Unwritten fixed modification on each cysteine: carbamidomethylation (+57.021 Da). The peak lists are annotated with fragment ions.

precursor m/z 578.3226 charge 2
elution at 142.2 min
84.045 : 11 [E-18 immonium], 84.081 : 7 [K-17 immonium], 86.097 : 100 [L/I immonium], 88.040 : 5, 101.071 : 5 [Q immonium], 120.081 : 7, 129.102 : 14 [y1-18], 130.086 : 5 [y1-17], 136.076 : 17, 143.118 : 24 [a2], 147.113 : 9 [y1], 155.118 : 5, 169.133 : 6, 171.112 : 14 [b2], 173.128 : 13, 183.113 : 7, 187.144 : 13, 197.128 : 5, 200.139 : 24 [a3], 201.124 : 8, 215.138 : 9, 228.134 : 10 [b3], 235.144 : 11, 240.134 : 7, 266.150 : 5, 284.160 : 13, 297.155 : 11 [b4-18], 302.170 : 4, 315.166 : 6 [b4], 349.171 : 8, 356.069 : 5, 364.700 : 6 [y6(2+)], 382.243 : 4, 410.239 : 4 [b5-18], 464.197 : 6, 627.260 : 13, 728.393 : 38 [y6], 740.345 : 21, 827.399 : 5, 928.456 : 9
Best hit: GLGSIPQNLEK
Probability: 99%
Alternatives: none close
Mods: none
Formula: C50H86N14O17
Theoretical neutral mass: 1154.6295 Da
Precursor mass error: +1.0 ppm
Share of listed intensity explained: 58%
Bond coverage: 5 of 10
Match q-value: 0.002
From protein: Uncharacterized protein (TRIADDRAFT_60258, B3S7Q9)
Protein positions: 54-64
Likely interfering peptide: LSTILYDSDK, charge 2, m/z 577.80; its peaks: 201.124 [b2]; 302.170 [b3]; 349.171 [y3]; 464.197 [y4]; 627.260 [y5]; 740.345 [y6]

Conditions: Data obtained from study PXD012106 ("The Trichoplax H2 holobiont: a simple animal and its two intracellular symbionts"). The sample under study is from Trichoplax sp. H2. Cleaved with trypsin. Instrument used: Q Exactive. Fragmentation used: HCD.